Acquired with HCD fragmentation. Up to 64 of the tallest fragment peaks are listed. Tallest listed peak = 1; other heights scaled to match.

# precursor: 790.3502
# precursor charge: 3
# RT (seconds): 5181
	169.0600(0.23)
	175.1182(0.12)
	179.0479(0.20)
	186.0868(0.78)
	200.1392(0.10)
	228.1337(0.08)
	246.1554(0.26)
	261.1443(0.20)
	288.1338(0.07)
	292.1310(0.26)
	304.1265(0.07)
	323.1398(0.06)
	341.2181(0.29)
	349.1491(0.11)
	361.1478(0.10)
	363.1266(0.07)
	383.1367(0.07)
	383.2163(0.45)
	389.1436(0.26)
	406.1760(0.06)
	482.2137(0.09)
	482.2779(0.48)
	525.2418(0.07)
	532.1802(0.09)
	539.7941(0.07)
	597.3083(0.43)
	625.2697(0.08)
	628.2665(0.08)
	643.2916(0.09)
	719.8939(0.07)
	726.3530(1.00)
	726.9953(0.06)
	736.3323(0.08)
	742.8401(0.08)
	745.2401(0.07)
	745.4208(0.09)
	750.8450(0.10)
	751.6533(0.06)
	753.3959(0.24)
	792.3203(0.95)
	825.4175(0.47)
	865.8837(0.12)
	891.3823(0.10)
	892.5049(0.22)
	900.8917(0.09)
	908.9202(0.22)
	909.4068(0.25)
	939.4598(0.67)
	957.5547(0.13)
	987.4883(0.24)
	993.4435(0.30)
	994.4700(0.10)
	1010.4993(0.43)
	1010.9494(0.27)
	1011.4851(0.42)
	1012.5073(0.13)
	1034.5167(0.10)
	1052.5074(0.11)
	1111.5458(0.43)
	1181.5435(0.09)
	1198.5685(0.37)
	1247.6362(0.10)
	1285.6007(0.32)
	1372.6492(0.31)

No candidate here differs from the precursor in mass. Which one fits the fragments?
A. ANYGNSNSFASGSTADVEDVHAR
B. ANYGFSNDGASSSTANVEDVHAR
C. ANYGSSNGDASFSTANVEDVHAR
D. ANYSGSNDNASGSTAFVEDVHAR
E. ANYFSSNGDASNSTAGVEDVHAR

It's B: ANYGFSNDGASSSTANVEDVHAR. Match counts for b and y ions: 12 for A, 18 for B, 15 for C, 10 for D and 10 for E.

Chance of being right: 99%
Interpreted peaks: 169.0600 b2-NH3, 175.1182 y1, 186.0868 b2, 246.1554 y2, 292.1310 internal-GFS, 349.1491 b3, 383.2163 y3, 389.1436 b4-NH3, 406.1760 b4, 482.2779 y4, 597.3083 y5, 726.3530 y6, 750.8450 y15++, 825.4175 y7, 939.4598 y8, 1010.4993 y9, 1010.9494 y20++, 1111.5458 y10, 1181.5435 y11-NH3, 1198.5685 y11, 1285.6007 y12, 1372.6492 y13